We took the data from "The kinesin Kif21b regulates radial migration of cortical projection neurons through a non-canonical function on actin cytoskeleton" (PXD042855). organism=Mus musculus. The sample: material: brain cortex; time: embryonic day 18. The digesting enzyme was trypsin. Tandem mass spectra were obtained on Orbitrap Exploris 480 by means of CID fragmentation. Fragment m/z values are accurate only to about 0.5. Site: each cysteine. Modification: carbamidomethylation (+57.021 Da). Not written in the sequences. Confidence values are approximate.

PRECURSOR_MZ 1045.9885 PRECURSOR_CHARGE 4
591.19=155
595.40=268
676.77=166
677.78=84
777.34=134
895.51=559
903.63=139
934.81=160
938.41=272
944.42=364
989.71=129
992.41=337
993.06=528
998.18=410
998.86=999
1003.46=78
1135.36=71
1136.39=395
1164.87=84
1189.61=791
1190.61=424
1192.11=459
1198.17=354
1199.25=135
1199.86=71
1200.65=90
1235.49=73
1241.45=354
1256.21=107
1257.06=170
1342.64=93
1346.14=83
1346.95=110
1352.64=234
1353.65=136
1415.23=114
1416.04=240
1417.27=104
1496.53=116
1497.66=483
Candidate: VYTM[Oxidation]GPPREELSSRSVSLTCMINGFYPSDISVEWEK
Confidence: 0.45
Could also be: VYTMGPPREELSSRSVSLTCM[Oxidation]INGFYPSDISVEWEK - 0.40
The peaks do not settle the modification site.
Labelled peaks (first sequence): 1189.61 y10, 1190.61 y10 isotope, 998.18 b26^3+, 595.40 y10^2+, 1352.64 y11, 676.77 y11^2+, 591.19 y4, 903.63 b16^2+, 1353.65 y11 isotope, 777.34 y6, 1496.53 b26^2+, 1415.23 b25^2+, 1256.21 b22^2+, 1164.87 b31^3+, 1003.46 b18^2+